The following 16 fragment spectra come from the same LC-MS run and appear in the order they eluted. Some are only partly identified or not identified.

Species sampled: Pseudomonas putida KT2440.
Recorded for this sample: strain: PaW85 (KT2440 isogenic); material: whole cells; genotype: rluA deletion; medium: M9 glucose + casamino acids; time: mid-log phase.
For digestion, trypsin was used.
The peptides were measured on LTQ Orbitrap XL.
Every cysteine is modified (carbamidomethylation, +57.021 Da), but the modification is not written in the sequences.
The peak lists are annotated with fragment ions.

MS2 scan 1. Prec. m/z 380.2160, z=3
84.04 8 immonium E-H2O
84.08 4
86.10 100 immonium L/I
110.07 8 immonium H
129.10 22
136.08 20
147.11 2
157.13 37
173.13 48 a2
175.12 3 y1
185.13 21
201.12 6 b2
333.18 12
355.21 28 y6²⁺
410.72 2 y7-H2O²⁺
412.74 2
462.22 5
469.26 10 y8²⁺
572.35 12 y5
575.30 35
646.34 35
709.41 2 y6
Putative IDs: {"SIVEHGQVIR isolated at M+1": "70%"}

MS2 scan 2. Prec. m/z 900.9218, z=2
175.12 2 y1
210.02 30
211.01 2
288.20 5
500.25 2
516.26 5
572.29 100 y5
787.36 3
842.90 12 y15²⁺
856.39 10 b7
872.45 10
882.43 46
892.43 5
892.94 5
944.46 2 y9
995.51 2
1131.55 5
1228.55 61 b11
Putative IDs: {"DRNQNLDVTGDPWGGR isolated at M+1": "85%"}
Molecular formula: C74H114N26O27
Calculated mass: 1798.8347 Da
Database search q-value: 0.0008

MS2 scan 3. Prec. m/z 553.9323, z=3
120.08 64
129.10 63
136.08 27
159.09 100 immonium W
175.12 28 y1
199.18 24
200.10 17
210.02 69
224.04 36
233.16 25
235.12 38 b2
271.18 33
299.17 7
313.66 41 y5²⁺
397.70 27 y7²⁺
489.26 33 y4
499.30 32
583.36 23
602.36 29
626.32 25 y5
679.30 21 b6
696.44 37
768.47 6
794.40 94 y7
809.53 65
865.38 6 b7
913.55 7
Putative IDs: {"HPSEDLWPAHGWAR isolated at M+1": "90%"}
Molecular formula: C76H103N23O20
Calculated mass: 1657.7750 Da
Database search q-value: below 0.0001
From protein: Putative glucose-6-phosphate 1-epimerase (yeaD, Q88P33)

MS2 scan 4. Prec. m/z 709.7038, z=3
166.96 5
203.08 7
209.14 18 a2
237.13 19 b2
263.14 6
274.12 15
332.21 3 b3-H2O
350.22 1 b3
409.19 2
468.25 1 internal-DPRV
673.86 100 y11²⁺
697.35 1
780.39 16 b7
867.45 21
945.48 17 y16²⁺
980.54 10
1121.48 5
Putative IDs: {"HVLLSDDPRVDQALTQYR isolated at M+1": "60%"}

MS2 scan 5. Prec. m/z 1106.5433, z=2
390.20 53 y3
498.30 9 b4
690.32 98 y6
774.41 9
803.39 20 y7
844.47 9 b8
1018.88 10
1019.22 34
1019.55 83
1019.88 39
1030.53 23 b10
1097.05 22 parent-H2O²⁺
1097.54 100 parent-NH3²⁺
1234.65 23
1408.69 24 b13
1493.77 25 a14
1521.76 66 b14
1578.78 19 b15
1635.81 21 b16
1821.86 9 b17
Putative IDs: {"RVLEAGAFGETYNIGGWNEK isolated at M+1": "90%"}
Molecular formula: C99H147N27O31
Calculated mass: 2210.0756 Da
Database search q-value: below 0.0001
From protein: dTDP-glucose 4,6-dehydratase (rffG, Q88LZ1)

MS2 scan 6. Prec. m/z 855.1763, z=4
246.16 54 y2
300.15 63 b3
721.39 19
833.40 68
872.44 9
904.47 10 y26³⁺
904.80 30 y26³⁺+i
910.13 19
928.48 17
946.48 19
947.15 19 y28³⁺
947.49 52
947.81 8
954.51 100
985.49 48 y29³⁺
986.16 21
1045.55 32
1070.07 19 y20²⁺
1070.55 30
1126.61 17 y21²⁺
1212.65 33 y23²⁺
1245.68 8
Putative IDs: {"IDAYDGADTATALNAVVVRNPEALKEAEASDAR isolated at M+1": "75%", "IDAYDGADTATALNAVVVRN[+0.9840]PEALKEAEASDAR": "15%"}
From protein: Amidase family protein (PP_2932, Q88IR7)

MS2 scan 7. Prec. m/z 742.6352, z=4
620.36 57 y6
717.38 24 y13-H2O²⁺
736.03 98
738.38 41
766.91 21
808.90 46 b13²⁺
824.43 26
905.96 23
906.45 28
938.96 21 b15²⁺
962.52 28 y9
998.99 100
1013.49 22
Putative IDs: {"LREYLSETISHWTPYKNDISVTVSK isolated at M+1": "40%", "LREYISETISHWTPYKNDISVTVSK isolated at M+1": "15%"}

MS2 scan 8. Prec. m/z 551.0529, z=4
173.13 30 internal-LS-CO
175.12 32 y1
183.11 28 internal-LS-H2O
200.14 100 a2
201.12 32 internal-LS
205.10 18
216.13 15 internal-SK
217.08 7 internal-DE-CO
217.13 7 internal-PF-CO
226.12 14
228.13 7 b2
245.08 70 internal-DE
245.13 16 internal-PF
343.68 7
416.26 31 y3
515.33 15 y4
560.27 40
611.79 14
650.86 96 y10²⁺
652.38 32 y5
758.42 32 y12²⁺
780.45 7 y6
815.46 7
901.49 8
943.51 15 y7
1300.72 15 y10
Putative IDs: {"NLDEVLSKPFLYQHVLQR isolated at M+2": "99%"}
Molecular formula: C101H159N27O28
Calculated mass: 2198.1848 Da
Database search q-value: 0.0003
From protein: Two-component response regulator (PP_1651, Q88MC2)

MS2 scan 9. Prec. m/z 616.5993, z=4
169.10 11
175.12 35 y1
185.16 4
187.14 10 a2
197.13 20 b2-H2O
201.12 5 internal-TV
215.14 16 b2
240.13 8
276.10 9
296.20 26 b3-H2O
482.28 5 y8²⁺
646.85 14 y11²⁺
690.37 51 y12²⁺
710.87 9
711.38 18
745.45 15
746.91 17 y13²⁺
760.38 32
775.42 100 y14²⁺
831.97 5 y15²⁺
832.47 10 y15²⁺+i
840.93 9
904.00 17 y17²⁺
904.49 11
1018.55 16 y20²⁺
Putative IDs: {"ITVLGATGSIGLSTLDVIARHPDR isolated at M+1": "90%"}
Molecular formula: C107H184N32O34
Calculated mass: 2461.3653 Da
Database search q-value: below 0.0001
From protein: 1-deoxy-D-xylulose 5-phosphate reductoisomerase (dxr, Q88MH4)

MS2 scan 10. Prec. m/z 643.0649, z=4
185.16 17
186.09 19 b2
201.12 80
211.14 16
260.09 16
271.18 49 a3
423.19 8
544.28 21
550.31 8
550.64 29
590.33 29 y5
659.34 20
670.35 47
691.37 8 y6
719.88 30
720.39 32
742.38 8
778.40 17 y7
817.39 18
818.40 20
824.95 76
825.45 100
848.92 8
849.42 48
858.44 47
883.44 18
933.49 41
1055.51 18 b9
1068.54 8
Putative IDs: {"NAIREDLENYLAEMGASTSTNIR isolated at M+1": "60%"}

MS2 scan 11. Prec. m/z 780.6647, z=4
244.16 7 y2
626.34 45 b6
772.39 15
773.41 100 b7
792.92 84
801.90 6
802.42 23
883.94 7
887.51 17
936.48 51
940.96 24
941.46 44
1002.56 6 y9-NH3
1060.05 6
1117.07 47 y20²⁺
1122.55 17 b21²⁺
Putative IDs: {"AMRPVAFIDDDSDLANRVISGLQVYKPK isolated at M+1": "60%"}

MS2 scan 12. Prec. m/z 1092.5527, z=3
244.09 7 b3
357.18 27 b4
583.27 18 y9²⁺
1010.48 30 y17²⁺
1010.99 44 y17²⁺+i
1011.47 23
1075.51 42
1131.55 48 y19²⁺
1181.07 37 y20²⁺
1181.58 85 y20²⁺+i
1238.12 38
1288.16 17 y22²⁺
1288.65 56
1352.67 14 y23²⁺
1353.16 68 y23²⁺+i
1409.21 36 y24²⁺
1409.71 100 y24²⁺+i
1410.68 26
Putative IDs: {"GGELVLETLVIEGDENQVLVPEDRYAQMR isolated at M+3": "55%", "GGELVLETLVIEGDEN[+0.9840]QVLVPEDRYAQMR isolated at M+2": "25%", "GGELVLETLVIEGDENQ[+0.9840]VLVPEDRYAQMR isolated at M+2": "5%"}
From protein: tRNA U34 carboxymethyltransferase (cmoB, Q88MX8)

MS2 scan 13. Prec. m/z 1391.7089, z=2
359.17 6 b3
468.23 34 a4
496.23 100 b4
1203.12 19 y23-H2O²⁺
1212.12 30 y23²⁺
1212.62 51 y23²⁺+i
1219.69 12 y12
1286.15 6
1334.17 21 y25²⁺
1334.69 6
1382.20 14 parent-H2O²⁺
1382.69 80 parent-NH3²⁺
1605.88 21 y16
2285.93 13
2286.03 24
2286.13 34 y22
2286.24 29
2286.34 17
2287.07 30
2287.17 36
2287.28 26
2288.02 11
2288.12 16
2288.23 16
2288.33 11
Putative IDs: {"NPFHPFSSFDTATLAGLAYGQTVLAR isolated at M+1": "60%"}

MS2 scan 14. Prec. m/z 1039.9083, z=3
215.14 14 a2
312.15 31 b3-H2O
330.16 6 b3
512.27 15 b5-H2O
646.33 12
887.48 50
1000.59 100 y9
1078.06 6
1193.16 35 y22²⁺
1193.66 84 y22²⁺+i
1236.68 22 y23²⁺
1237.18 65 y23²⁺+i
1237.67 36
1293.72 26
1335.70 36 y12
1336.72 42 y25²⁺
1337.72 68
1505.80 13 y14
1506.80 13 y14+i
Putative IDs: {"ELSLSLSPEALDKLIAVGYDPVYGARPLK isolated at M+3": "90%"}
Molecular formula: C143H232N34O43
Calculated mass: 3113.7013 Da
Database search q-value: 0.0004
From protein: Chaperone protein ClpB (clpB, Q88Q71)

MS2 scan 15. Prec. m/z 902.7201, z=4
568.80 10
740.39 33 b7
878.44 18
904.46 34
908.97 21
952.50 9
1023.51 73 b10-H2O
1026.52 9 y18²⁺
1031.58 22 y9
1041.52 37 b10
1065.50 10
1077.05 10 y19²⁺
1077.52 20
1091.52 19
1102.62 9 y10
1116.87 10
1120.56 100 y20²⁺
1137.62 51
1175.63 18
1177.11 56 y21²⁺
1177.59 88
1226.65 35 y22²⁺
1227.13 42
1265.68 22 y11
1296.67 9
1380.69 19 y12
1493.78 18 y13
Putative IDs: {"QLLQADAVDSIVLSTNDESILDYASSLQNNKIK isolated at M+2": "90%"}
Molecular formula: C155H257N41O57
Calculated mass: 3604.8472 Da
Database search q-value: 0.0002
From protein: Acylneuraminate cytidylyltransferase (PP_1790, Q88LY6)

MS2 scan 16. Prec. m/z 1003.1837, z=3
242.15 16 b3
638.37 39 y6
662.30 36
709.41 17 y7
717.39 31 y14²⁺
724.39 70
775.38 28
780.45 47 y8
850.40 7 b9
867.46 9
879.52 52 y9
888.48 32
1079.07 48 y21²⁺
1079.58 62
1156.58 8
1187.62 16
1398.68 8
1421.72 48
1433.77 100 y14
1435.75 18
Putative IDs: {"LGAYGSDSVPVLEGLDPGDWVVAAGGHVLR isolated at M+1": "60%"}